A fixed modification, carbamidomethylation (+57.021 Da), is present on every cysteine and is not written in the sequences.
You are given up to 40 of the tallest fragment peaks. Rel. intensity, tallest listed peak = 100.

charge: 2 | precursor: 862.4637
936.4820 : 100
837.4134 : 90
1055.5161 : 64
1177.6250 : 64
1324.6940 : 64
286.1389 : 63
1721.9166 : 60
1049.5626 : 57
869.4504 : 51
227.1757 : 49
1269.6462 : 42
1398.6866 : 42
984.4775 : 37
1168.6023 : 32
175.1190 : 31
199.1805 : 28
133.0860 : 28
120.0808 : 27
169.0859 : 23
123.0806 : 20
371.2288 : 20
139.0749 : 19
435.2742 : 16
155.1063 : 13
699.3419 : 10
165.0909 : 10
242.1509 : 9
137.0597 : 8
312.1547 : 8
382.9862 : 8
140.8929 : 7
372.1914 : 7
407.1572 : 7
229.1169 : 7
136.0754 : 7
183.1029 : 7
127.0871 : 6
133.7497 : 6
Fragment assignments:
175.12 y1 +R
699.34 y5
869.45 y7 +GL
984.48 y8 +D
1055.52 y9 +A
1168.60 y10 +L
1269.65 y11 +T
1398.69 y12 +E
227.18 b2 +LL
199.18 a2
286.14 int DGL
120.08 immonium F
136.08 immonium Y
Best match: LLVETLADGLYVFDR
Confidence in the match: 99%
Modified residues: none
Precursor mass error: -3.7 ppm
Intensity explained: 42%
Bond coverage: 9 of 14
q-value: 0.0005
Species: Pseudomonas aeruginosa
Order not fixed by the main ion series: G9-L10, Y11-D14

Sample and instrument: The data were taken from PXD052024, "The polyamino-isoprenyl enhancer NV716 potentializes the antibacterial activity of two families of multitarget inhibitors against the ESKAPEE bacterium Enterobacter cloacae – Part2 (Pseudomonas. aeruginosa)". This one is from Pseudomonas aeruginosa BWHPSA046. Sample conditions: strain: PAO1; material: total cell lysate; extract: streptavidin enrichment of desthiobiotin-clicked proteins. enzyme=trypsin. Analysis was carried out on Q Exactive Plus. Fragment peaks have been charge-reduced to 1+ wherever their charge could be determined.